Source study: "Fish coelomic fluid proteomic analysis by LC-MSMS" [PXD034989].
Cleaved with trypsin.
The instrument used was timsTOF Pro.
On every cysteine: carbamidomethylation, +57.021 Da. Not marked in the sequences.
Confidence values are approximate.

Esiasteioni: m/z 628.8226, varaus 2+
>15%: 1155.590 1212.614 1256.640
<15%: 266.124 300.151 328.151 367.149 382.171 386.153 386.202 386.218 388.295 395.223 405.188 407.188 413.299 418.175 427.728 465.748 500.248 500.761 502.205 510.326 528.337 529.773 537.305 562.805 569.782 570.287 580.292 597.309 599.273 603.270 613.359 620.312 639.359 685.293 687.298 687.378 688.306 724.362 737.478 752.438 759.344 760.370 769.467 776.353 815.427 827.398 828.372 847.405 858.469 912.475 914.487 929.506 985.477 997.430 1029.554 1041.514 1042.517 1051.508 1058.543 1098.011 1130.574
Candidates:
1. TPECLEVRPR (confidence 0.99)
PTMs: only the fixed ones
Calculated mass: 1255.6343 Da
Precursor mass error: -2.9 ppm
Interpreted peaks: 300.151 a3, 328.151 b3, 529.773 y8++, 569.782 y9-NH3++, 620.312 parent-NH3++, 639.359 y5-NH3, 752.438 y6-NH3, 769.467 y6, 912.475 y7-NH3, 929.506 y7, 985.477 b8, 1041.514 y8-NH3, 1042.517 y8-NH3 13C, 1058.543 y8, 1155.590 y9, 1256.640 parent